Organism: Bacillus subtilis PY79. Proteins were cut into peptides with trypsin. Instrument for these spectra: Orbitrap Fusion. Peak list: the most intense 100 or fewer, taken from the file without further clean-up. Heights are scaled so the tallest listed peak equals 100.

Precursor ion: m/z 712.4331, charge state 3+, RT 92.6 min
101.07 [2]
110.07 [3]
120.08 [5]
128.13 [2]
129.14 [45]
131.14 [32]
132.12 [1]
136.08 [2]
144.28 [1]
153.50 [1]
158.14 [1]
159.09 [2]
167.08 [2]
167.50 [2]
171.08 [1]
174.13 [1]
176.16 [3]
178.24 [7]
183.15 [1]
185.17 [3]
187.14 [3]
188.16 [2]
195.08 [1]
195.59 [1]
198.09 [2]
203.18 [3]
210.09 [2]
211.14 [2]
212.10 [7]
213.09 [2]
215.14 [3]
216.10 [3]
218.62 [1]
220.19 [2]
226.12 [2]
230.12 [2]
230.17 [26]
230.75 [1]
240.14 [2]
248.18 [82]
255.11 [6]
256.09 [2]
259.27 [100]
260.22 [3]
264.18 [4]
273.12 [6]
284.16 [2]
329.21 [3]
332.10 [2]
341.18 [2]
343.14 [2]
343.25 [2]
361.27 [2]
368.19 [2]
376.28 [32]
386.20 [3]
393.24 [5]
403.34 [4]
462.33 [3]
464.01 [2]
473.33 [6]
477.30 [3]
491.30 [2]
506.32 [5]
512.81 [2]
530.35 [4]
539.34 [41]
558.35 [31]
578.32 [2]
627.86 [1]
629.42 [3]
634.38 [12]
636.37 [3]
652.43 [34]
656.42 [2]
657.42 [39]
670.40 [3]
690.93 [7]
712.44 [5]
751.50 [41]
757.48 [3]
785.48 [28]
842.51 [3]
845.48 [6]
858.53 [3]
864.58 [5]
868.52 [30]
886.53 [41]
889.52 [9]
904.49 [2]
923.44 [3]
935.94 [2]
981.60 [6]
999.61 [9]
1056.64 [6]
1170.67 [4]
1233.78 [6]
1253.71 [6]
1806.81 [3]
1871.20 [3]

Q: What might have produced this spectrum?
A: [+229.1629]-SQLVQTIGNTIVLYK[+229.1629]
Confidence in the match: 0.99
Also possible: none

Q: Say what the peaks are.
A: immonium Q 101.07 | reporter 128.13 | reporter 129.14 | reporter 131.14 | immonium Y 136.08 | int(TI-CO) 187.14 | int(NT-H2O) 198.09 | int(QT-H2O) 212.10 | int(TI) 215.14 | int(NT) 216.10 | int(QT) 230.12 | tag ion 230.17 | int(GNT-H2O) 255.11 | int(GNT) 273.12 | y1 376.28 | int(TIGN) 386.20 | a3 530.35 | y2 539.34 | b3 558.35 | a4 629.42 | y3 652.43 | b4 657.42 | prec+++ 712.44 | y4 751.50 | a5 757.48 | b5 785.48 | a6 858.53 | y5 864.58 | b6-H2O 868.52 | b6 886.53 | b7-H2O 981.60 | b7 999.61 | b8 1056.64 | b9 1170.67 | b10-H2O 1253.71